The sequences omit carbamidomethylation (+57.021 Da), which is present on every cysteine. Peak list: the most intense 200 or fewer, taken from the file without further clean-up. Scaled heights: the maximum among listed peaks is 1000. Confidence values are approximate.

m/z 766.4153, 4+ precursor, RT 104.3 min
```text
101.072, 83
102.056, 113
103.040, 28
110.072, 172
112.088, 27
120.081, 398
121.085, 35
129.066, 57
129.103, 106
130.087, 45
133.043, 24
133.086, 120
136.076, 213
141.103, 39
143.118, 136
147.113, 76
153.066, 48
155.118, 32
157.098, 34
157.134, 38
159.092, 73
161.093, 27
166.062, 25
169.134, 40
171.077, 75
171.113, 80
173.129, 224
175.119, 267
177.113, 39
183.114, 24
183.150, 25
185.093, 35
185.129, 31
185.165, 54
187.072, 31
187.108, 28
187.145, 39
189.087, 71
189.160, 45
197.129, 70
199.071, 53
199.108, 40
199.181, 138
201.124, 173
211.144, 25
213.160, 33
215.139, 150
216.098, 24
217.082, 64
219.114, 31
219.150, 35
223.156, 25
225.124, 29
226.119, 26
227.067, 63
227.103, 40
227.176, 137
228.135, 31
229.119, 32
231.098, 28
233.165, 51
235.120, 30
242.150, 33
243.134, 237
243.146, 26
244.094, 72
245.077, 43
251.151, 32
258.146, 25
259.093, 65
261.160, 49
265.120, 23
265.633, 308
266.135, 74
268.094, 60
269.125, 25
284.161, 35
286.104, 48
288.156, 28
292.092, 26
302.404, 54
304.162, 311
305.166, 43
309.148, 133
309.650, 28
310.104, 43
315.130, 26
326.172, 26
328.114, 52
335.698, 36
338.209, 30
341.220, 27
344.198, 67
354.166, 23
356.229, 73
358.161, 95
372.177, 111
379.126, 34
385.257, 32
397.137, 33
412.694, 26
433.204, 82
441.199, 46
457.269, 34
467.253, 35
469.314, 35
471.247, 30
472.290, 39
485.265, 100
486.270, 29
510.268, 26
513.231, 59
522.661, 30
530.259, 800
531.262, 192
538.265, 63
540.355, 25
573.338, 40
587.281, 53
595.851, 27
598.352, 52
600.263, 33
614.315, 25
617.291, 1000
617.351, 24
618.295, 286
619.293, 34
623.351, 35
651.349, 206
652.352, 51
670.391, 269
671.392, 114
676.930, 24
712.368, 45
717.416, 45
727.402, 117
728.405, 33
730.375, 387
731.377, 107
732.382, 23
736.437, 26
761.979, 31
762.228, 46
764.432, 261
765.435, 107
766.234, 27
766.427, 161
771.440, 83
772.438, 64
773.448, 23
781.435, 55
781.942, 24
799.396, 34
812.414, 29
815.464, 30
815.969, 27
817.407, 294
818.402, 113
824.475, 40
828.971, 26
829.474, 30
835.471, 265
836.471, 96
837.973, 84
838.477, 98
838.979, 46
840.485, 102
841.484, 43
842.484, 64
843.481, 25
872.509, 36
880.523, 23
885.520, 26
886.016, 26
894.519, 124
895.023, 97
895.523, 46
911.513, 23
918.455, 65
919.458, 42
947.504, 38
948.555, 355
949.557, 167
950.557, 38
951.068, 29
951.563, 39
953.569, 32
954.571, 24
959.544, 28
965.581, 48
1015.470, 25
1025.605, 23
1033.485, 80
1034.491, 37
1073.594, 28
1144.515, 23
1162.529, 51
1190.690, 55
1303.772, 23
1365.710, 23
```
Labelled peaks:
mz,ion
175.119,y(1)
304.162,y(2)
433.204,y(3)
530.259,y(4)
265.633,y(4)²⁺
617.291,y(5)
309.148,y(5)²⁺
730.375,y(6)
817.407,y(7)
918.455,y(8)
1033.485,y(9)
1162.529,y(10)
171.113,b(2)
538.265,b(5)
651.349,b(6)
764.432,b(7)
835.471,b(8)
948.555,b(9)
1190.690,b(10)
595.851,b(10)²⁺
1303.772,b(11)
781.435,b(13)²⁺
837.973,b(14)²⁺
894.519,b(15)²⁺
513.231,y(4)-NH3
600.263,y(5)-NH3
712.368,y(6)-H2O
799.396,y(7)-H2O
1015.470,y(9)-H2O
1144.515,y(10)-H2O
828.971,b(14)-H2O²⁺
885.520,b(15)-H2O²⁺
143.118,a(2)
510.268,a(5)
623.351,a(6)
736.437,a(7)
157.098,internal-SP-CO
157.134,internal-IA-CO
161.093,internal-TS-CO
171.077,internal-TS-H2O
173.129,internal-SL-CO
183.114,internal-SL-H2O
185.093,internal-SP
185.129,internal-IA
189.087,internal-TS
199.071,internal-DT-H2O
199.108,internal-PE-CO
199.181,internal-LI-CO
201.124,internal-SL
215.139,internal-LE-CO
217.082,internal-DT
223.156,internal-HL-CO
225.124,internal-LE-H2O
227.067,internal-ED-H2O
227.103,internal-PE
227.176,internal-LI
231.098,internal-ET
243.134,internal-LE
245.077,internal-ED
251.151,internal-HL
259.093,internal-EE
288.156,internal-SLS
354.166,internal-LEE-H2O
356.229,internal-LK(gg)
358.161,internal-LED
372.177,internal-LEE
469.314,internal-LK(gg)L
471.247,internal-ILED
485.265,internal-LEEL
540.355,internal-IALK(gg)
614.315,internal-K(gg)LEE
102.056,imm. E
110.072,imm. H
112.088,imm. R-NH3
266.135,y(4)²⁺ M+1
305.166,y(2) M+1
309.650,y(5)²⁺ M+1
486.270,internal-LEEL M+1
531.262,y(4) M+1
618.295,y(5) M+1
619.293,y(5) M+2
652.352,b(6) M+1
731.377,y(6) M+1
732.382,y(6) M+2
765.435,b(7) M+1
781.942,b(13)²⁺ M+1
829.474,b(14)-H2O²⁺ M+1
836.471,b(8) M+1
838.477,b(14)²⁺ M+1
838.979,b(14)²⁺ M+2
886.016,b(15)-H2O²⁺ M+1
895.023,b(15)²⁺ M+1
895.523,b(15)²⁺ M+2
919.458,y(8) M+1
949.557,b(9) M+1
950.557,b(9) M+2
951.563,b(9) M+3
1034.491,y(9) M+1
Match: GLETHLIALK(gg)LEELILEDTSLSPEER
Probability: 0.99
PTMs: a diglycine remnant of ubiquitin on K10 | Formula: C134H224N34O47 | Theoretical neutral mass: 3061.6183 Da | Precursor error: +4.5 ppm | Cleavages seen: 21 of 25 | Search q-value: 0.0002 | From protein: N-alpha-acetyltransferase 25, NatB auxiliary subunit (NAA25, Q14CX7) | Residues: 910-935 | Neutral mass: 3061.632 Da | Order not shown by the fragments: G1-L2, E3-H5

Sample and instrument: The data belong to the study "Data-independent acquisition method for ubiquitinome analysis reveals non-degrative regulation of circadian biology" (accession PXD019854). Source organism: Homo sapiens. The digestion used trypsin. Setup: Q Exactive, HCD.